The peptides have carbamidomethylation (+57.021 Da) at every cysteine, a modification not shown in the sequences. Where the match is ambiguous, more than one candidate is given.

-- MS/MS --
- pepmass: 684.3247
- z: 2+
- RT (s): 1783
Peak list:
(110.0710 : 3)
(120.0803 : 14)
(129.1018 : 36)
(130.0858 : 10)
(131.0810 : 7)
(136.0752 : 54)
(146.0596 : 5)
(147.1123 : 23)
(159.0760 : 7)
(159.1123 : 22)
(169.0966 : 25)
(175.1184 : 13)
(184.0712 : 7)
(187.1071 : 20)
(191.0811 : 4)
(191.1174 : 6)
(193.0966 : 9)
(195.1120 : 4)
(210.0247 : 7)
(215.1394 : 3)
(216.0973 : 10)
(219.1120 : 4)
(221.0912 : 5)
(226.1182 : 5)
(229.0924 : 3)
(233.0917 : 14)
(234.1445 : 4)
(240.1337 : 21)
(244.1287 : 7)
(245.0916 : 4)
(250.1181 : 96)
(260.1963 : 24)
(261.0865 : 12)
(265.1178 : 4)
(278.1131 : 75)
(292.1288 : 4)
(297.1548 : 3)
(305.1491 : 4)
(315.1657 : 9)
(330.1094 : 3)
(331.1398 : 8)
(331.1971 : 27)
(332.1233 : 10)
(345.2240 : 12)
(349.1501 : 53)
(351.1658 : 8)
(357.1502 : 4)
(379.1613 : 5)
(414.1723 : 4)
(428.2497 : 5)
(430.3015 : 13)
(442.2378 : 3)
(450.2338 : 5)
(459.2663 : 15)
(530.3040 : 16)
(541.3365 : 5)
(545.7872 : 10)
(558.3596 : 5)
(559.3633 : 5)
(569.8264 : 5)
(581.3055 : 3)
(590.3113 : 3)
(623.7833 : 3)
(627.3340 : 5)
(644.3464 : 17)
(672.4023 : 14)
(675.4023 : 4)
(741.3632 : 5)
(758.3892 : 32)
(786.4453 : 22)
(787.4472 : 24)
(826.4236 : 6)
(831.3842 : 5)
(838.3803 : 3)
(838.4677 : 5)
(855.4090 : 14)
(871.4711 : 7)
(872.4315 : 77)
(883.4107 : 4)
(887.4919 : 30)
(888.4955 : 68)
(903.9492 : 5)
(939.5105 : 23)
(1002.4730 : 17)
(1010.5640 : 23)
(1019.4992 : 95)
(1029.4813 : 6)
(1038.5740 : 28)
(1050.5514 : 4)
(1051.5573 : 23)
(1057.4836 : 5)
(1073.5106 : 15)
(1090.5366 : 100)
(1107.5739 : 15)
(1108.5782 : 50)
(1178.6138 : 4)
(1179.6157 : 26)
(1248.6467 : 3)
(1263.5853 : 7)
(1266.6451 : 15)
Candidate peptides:
#1 NYAFNNNANGLR [high]
Formula: C58H86N20O19 | Theoretical neutral mass: 1366.6378 Da | Intensity explained: 48% | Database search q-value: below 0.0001 | Stretches of unproven order: N1-Y2, G10-L11
Fragment assignments:
m/z 120.0803: imm(F)
m/z 136.0752: imm(Y)
m/z 175.1184: y1
m/z 191.1174: internal-AF-CO
m/z 219.1120: internal-AF
m/z 229.0924: internal-NN
m/z 250.1181: a2
m/z 261.0865: b2-NH3
m/z 278.1131: b2
m/z 331.1398: b3-H2O
m/z 332.1233: b3-NH3
m/z 345.2240: y3
m/z 349.1501: b3
m/z 357.1502: internal-NANG
m/z 414.1723: internal-NNNA
m/z 442.2378: y4-NH3
m/z 459.2663: y4
m/z 530.3040: y5
m/z 644.3464: y6
m/z 741.3632: y7-NH3
m/z 758.3892: y7
m/z 855.4090: y8-NH3
m/z 872.4315: y8
m/z 1002.4730: y9-NH3
m/z 1019.4992: y9
m/z 1073.5106: y10-NH3
m/z 1090.5366: y10
Further peaks fit a co-eluting peptide: VSAGYTNNQGILK (2+, m/z 682.86): y1 147.1123, b2 187.1071, y2 260.1963, b4 315.1657, y4 430.3015, y5 558.3596, y6 672.4023, y7 786.4453, y8 887.4919, y9 1050.5514, y10 1107.5739, y11 1178.6138

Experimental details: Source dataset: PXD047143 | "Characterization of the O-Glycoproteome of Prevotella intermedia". Organism of origin: Prevotella intermedia ATCC 25611 = DSM 20706. Sample details: strain: ATCC 25611. Cleavage enzyme: trypsin. Instrument for these spectra: Orbitrap Fusion Lumos.